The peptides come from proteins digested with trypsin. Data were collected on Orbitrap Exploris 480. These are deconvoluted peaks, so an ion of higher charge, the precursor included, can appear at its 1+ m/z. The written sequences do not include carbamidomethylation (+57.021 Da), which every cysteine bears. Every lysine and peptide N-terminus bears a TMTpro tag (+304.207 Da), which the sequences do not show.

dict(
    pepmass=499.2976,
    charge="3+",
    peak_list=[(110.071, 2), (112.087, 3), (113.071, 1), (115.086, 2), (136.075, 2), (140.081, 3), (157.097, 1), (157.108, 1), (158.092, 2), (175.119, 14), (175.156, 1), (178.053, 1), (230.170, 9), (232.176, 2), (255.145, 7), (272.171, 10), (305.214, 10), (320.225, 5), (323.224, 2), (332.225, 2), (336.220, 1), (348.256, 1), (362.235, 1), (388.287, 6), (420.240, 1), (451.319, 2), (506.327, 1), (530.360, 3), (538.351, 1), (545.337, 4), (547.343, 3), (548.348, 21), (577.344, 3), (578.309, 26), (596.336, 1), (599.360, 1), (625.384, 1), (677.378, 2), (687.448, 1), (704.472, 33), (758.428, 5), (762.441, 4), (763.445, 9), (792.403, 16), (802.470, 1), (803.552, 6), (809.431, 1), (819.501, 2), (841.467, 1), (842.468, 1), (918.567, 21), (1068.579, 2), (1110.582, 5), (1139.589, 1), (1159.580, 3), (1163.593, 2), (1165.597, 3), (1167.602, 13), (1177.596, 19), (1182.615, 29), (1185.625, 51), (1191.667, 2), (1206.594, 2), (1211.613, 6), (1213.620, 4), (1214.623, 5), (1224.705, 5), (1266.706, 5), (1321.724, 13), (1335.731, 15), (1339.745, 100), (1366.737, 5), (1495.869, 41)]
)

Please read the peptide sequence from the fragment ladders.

Precursor neutral mass is 1494.871 Da (m/z 499.2976, charge state 3+).

y series, C-terminal end first, starting from the mass of water plus a proton (19.018):
y1 175.119: +156.101 = R
y2 272.171: +97.052 = P
y3 704.472: +432.301 = K(+304.21)
y4 819.501: +115.029 = D
y5 918.567: +99.066 = V
MH+ - last y ion: 577.31 = tentatively C(+57.02) + L/I, or S + W, after taking off the terminal +304.21, order unknown

b ladder, starting at 1.007 for a proton, read from the N-terminus:
b1 362.235: +361.228 = G with the terminal +304.21
b3 578.309: +216.074 = tentatively D + T, or E + S, order unknown
b4 677.378: +99.069 = V
b5 792.403: +115.025 = D
b6 1224.705: +432.302 = K(+304.21)
Whole peptide (MH+, less water) minus the last b ion: 253.16 = tentatively P + R, order unknown

That gives G<216.074>VDKPR; these steps do not settle the rest.

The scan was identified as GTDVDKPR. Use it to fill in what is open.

216.074 = TD (calculated 216.075)
The whole peptide comes to 1494.865 Da, against 1494.871 measured.

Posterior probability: 0.99
Labelled peaks:
- 175.119: y1
- 272.171: y2
- 704.472: y3
- 819.501: y4
- 918.567: y5
- 362.235: b1
- 578.309: b3
- 677.378: b4
- 792.403: b5
- 1224.705: b6
- 157.108: y1-H2O
- 158.092: y1-NH3
- 255.145: y2-NH3
- 687.448: y3-NH3
- 802.470: y4-NH3
- 1495.869: prec
- 112.087: R-NH3 immonium
- 305.214: tag ion